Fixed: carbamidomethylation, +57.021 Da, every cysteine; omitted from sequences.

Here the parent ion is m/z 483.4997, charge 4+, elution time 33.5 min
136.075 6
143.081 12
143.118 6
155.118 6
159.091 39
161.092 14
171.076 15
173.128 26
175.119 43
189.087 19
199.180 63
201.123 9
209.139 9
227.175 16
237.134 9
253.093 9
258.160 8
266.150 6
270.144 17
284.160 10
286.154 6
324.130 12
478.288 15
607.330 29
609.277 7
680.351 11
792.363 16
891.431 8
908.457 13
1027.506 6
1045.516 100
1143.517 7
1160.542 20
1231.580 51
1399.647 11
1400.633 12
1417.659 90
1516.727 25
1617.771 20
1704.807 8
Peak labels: 175.12 y1 +R, 478.29 y3 +FR, 607.33 y4 +E, 908.46 y7 +VSD, 1045.52 y8 +H, 1160.54 y9 +N(+0.98), 1231.58 y10 +A, 1417.66 y11 +W, 1516.73 y12 +V, 1617.77 y13 +T, 1704.81 y14 +S, 227.18 b2 +IL, 792.36 y6-17, 891.43 y7-17, 1027.51 y8-18, 1143.52 y9-17, 1399.65 y11-18, 1400.63 y11-17, 199.18 a2, 161.09 ST-28 internal, 171.08 ST-18 internal, 173.13 LS-28 internal, 189.09 ST internal, 201.12 LS internal, 209.14 HV-28 internal, 237.13 HV internal, 253.09 N(+0.98)H internal, 258.16 VW-28 internal, 286.15 VW internal, 324.13 AN(+0.98)H internal, 159.09 immonium W
Candidate: ILSTVWAN(+0.98)HVSDEFRR - confident, 99%
PTMs: deamidation on N8
Error: -0.0 ppm
Source protein: 60S ribosomal protein L3 (PF3D7_1027800, Q8IJC6)
Protein's organism: Plasmodium falciparum
Neutral mass: 1929.970 Da
Order not fixed by the main ion series: V10-D12, F14-R15

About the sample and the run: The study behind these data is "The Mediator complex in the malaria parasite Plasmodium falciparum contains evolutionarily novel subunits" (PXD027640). Sample: Plasmodium falciparum 3D7. Co-immunoprecipitation of HA-tagged PfMed31 from P. falciparum 3D7 parasites; bound proteins analysed by LC-MS/MS on a Q Exactive. Experimental condition: strain: 3D7; genotype: PfMed31 HA-tagged; treatment: bait: PfMed31-HA. Digestion enzyme: trypsin. Data were collected on Q Exactive.